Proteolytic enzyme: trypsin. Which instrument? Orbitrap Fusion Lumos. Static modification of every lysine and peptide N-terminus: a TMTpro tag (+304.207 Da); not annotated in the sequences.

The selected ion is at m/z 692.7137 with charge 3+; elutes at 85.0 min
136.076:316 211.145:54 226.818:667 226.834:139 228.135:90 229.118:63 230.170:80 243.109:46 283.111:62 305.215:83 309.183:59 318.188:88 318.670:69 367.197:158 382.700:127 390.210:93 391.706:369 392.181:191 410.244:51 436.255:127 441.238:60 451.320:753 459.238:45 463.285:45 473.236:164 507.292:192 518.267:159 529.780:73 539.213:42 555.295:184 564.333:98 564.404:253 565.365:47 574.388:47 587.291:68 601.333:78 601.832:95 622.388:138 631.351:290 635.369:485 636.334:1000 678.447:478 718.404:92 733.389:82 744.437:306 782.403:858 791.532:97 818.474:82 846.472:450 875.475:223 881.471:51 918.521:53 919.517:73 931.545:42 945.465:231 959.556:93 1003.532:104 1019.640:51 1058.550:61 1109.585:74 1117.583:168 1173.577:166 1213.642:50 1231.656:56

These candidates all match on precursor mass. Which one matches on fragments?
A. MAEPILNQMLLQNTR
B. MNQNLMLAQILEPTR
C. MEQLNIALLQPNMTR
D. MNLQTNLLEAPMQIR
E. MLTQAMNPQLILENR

The peptide is MAEPILNQMLLQNTR (A). Totals of matched b and y ions: 13 for A, 1 for B, 1 for C, 1 for D and 1 for E.

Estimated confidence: firm, 99%
Marked peaks:
390.210  y3
518.267  y4
631.351  y5
744.437  y6
875.475  y7
1003.532  y8
1117.583  y9
436.255  b1
507.292  b2
636.334  b3
733.389  b4
846.472  b5
959.556  b6
1213.642  y10-NH3
818.474  a5
305.215  tag ion